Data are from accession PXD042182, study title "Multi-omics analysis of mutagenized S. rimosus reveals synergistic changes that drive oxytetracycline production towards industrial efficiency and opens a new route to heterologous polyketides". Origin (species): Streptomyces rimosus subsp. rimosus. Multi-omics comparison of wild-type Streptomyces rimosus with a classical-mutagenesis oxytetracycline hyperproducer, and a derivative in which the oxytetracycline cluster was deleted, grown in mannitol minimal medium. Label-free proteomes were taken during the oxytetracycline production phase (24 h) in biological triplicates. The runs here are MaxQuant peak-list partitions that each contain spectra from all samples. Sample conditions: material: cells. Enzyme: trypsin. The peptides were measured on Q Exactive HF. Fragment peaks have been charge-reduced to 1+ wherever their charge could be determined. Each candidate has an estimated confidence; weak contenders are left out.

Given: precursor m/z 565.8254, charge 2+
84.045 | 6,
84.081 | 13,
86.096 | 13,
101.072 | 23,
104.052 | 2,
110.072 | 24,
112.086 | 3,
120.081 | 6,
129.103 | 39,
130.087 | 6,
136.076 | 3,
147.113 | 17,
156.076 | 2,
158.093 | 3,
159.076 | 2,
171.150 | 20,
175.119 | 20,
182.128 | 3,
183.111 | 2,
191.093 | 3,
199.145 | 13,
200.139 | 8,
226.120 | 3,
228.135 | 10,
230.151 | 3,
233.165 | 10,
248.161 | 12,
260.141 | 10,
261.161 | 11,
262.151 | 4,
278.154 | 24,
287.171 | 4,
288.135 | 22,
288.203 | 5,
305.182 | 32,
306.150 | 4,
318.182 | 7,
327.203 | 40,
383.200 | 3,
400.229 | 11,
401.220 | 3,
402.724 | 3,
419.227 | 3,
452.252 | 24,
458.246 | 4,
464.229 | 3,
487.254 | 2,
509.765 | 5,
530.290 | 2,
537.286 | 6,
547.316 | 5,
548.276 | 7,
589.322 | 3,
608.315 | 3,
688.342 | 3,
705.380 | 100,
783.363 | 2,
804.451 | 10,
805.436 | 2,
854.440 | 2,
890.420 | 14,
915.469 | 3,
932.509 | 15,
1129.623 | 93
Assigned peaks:
  705.380 y(6)
  327.203 b(3)
  110.072 immonium H
  101.072 immonium Q
  175.119 y(1)
  171.150 a(2)
  932.509 y(8)
  199.145 b(2)
  400.229 y(3)
  804.451 y(7)
  84.045 immonium Q-NH3
  537.286 y(4)
  458.246 y(8)-NH3++
  158.093 y(1)-NH3
  915.469 y(8)-NH3
  112.086 immonium R-NH3
  383.200 y(3)-NH3
  402.724 y(7)++
Top hit: VVQVPAHPQR
Conf.: 0.99
Formula: C50H83N17O13
Monoisotopic mass: 1129.6356 Da
Precursor mass error: +0.5 ppm
Protein's organism: Streptomyces rimosus
Neutral mass: 1129.636 Da